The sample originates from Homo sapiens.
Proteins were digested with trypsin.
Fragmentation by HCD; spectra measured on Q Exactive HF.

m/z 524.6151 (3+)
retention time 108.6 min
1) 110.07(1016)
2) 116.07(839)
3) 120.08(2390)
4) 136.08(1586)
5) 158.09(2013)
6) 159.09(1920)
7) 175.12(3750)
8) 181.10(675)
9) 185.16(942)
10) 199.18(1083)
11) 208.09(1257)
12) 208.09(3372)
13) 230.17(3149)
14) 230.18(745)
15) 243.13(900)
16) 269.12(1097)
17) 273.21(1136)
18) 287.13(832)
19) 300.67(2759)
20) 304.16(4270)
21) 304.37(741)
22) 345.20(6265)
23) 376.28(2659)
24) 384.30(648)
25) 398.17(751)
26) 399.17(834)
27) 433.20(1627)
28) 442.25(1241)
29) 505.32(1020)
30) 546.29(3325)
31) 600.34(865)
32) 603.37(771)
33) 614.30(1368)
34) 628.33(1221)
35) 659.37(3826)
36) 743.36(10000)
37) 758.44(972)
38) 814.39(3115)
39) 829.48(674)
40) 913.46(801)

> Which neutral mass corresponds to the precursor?
1570.823 Da, i.e. (m/z − 1.00728) × 3.

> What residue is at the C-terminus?
Arginine (R)

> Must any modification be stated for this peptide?
Yes, the peptide bears a TMT 6/10/11-plex tag on the N-terminus.

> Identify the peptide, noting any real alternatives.
#1 [TMT6plex]-DPWDAVLLEER, 99%

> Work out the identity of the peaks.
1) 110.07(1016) unknown
2) 116.07(839) unknown
3) 120.08(2390) unknown
4) 136.08(1586) unknown
5) 158.09(2013) y1-17
6) 159.09(1920) immonium W
7) 175.12(3750) y1
8) 181.10(675) unknown
9) 185.16(942) unknown
10) 199.18(1083) unknown
11) 208.09(1257) unknown
12) 208.09(3372) unknown
13) 230.17(3149) cleaved tag
14) 230.18(745) unknown
15) 243.13(900) internal LE
16) 269.12(1097) unknown
17) 273.21(1136) unknown
18) 287.13(832) y2-17
19) 300.67(2759) unknown
20) 304.16(4270) y2
21) 304.37(741) unknown
22) 345.20(6265) b1
23) 376.28(2659) unknown
24) 384.30(648) unknown
25) 398.17(751) unknown
26) 399.17(834) internal PWD
27) 433.20(1627) y3
28) 442.25(1241) b2
29) 505.32(1020) unknown
30) 546.29(3325) y4
31) 600.34(865) a3
32) 603.37(771) unknown
33) 614.30(1368) unknown
34) 628.33(1221) b3
35) 659.37(3826) y5
36) 743.36(10000) b4
37) 758.44(972) y6
38) 814.39(3115) b5
39) 829.48(674) y7
40) 913.46(801) b6

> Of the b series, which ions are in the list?
b1, b2, b3, b4, b5 and b6.

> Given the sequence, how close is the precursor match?
The calculated m/z comes out at 524.6137, for an error of +2.6 ppm.

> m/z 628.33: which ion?
The peak at m/z 628.33 comes from b3, that is, the first 3 residues (DPW), charge 1+.